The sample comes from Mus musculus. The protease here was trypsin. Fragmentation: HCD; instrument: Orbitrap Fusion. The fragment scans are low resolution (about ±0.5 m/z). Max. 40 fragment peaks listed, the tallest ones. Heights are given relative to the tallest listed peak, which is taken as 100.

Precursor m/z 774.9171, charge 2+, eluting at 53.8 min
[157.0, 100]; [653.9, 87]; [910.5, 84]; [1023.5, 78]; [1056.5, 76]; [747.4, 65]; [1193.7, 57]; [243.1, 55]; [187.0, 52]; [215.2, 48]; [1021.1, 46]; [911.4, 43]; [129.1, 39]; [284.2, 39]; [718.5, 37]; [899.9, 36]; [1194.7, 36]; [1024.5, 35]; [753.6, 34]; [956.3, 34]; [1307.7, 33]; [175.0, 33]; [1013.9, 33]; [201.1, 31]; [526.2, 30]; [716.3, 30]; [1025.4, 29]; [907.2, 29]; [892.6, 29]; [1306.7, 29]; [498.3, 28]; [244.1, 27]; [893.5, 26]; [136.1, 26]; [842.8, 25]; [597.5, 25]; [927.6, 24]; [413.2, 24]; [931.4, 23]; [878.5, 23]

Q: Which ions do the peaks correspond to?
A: y1 +R (175.0), y6 (747.4), y7 +Y (910.5), y8 +L (1023.5), y10 +GL (1193.7), y10++ (597.5), y11 +L (1306.7), y11++ (653.9), y12++ +E (718.5), b2 +IE (243.1), b4 +LG (413.2), b5 +L (526.2), b8 +LYE (931.4), y1-H2O (157.0), a2 (215.2), a5 (498.3), imm. Y (136.1), y7 iso1 (911.4), y8 iso1 (1024.5), y10 iso1 (1194.7)

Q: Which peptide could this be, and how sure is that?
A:
- IELGLLYEEKGER - 99%

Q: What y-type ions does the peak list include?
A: y1, y6, y7, y8, y10, y11 and y12.